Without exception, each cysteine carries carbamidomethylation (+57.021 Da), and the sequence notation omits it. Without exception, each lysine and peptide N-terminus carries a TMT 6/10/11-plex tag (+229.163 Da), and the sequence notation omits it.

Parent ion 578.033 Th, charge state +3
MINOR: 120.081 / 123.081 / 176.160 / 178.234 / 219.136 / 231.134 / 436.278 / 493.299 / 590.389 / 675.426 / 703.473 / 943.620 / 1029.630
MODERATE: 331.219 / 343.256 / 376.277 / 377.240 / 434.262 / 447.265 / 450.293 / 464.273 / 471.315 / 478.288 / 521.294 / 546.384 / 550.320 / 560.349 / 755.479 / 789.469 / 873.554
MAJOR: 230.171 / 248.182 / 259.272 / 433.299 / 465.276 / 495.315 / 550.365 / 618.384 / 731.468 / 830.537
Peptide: IQFIVLNELGK
Reliability: very high, 99%
Modifications: only the fixed ones
Calculated monoisotopic mass: 1731.0700 Da
Cleavages seen: 10 of 10
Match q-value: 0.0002
From protein: 3-dehydroquinate synthase (aroB, P31102)
Neutral mass: 1731.077 Da
Order not fixed by the main ion series: none
Interpreted peaks: 376.277 y1 +K, 433.299 y2 +G, 546.384 y3 +L, 675.426 y4 +E, 789.469 y5 +N, 343.256 b1 +I, 471.315 b2 +Q, 618.384 b3 +F, 731.468 b4 +I, 830.537 b5 +V, 943.620 b6 +L, 590.389 a3, 703.473 a4, 120.081 imm F, 230.171 whole tag

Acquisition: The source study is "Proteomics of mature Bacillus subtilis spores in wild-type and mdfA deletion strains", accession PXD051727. Source organism: Bacillus subtilis PY79. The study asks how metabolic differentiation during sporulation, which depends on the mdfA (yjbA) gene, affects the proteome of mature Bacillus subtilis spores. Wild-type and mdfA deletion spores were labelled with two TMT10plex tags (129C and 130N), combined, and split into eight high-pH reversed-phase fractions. Conditions of this sample: strain: PY79; material: mature spores; extract: high pH reversed-phase peptide fraction; fraction: 8. Cleaved with trypsin. The instrument was Orbitrap Fusion.